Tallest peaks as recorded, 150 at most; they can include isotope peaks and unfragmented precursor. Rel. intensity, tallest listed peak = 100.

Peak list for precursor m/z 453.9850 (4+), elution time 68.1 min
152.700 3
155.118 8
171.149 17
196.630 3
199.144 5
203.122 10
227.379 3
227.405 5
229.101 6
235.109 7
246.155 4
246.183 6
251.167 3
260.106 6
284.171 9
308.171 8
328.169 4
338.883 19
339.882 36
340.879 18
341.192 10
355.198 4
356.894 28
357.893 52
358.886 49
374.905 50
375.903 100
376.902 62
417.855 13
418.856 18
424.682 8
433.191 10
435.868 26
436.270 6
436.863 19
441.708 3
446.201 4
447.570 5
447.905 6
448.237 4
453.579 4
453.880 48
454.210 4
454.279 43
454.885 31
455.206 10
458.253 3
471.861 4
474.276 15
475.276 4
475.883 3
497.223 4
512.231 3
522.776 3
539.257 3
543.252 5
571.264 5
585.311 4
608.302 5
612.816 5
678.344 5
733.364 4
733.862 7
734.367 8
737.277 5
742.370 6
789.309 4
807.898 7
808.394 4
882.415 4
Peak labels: 171.149 a2, 199.144 b2, 246.183 y2, 474.276 y4, 475.276 y4 M+1, 571.264 b5-18, 585.311 y5-17, 612.816 y10^2, 678.344 y11^2, 733.364 y12-18^2, 733.862 y12-17^2, 734.367 y12-17^2 M+1, 742.370 y12^2, 807.898 y13^2, 808.394 y13^2 M+1
Assignment: VVMQMKDHELQPMVK
Conf.: 0.90
Modifications: none
Species: Streptococcus pneumoniae
Stretches of unproven order: K6-Q11, P12-M13, V14-K15

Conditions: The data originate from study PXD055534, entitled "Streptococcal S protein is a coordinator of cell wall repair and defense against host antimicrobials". Sample species: Streptococcus pneumoniae D39. Cells grown in C+Y to OD600 0.2, detergent lysis and sonication, GFP-Trap pull-down; on-bead miST digestion (deoxycholate, chloroacetamide, Trypsin/LysC), SCX desalting; LC-MS/MS on Orbitrap Exploris 480. Experimental condition: strain: D39; material: cell lysate; medium: C+Y medium; time: exponential phase (OD600 0.2); extract: GFP-Trap pull-down. Digestion enzyme: trypsin. Spectra were acquired on Orbitrap Exploris 480.